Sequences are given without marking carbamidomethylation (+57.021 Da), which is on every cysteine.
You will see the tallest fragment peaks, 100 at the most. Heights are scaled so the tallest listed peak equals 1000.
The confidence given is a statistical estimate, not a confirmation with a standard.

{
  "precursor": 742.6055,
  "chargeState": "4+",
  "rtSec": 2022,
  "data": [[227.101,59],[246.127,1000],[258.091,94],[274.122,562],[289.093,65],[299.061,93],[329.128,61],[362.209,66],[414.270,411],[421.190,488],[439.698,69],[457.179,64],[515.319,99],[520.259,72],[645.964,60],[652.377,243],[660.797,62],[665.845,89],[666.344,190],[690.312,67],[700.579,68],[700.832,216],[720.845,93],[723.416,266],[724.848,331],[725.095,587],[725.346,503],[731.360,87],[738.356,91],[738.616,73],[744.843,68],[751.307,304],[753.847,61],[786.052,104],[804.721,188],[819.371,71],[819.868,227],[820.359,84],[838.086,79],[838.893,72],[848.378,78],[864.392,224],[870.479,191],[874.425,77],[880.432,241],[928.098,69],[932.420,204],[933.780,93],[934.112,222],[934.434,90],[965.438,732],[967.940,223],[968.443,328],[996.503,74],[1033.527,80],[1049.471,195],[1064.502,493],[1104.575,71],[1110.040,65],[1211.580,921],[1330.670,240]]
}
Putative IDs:
- APCGAVGHGALYHSQMPEAYFAHTPGLK (confidence 99%)
Modifications: only the fixed ones
Formula: C133H195N37O37S2
Monoisotopic mass: 2966.3956 Da
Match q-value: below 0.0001
Protein match: 2-oxoisovalerate dehydrogenase subunit beta, mitochondrial (NEZAVI_LOCUS9753, A0A9P0HF72)
Location: 161-188
Peaks accounted for: 329.128 is b3; 362.209 is y7^2; 414.270 is y4; 439.698 is b10^2; 457.179 is b5; 515.319 is y5; 652.377 is y6; 665.845 is y12^2; 700.579 is y26^4; 700.832 is y26^4 13C; 723.416 is y7; 724.848 is y27^4; 725.095 is y27^4 13C; 725.346 is y27^4 13C2; 731.360 is y13^2; 738.356 is parent-NH3^4; 744.843 is b15-H2O^2; 753.847 is b15^2; 804.721 is y22^3; 819.371 is b16^2; 838.893 is y15^2; 870.479 is y8; 880.432 is y25^3; 932.420 is b18^2; 933.780 is y26^3; 934.112 is y26^3 13C; 967.940 is b19^2; 968.443 is b19^2 13C; 1033.527 is y9; 1049.471 is b20^2; 1104.575 is y10; 1330.670 is y12

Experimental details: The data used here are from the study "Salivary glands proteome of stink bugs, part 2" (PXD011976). The sample originates from Nezara viridula. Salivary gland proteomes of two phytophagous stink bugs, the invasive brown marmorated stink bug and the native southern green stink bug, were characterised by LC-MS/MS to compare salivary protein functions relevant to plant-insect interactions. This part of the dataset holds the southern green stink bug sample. Recorded for this sample: material: salivary glands; sex and stage: mature female; extract: soluble protein extract, trypsin digest. enzyme=trypsin. Recorded on Q Exactive Plus.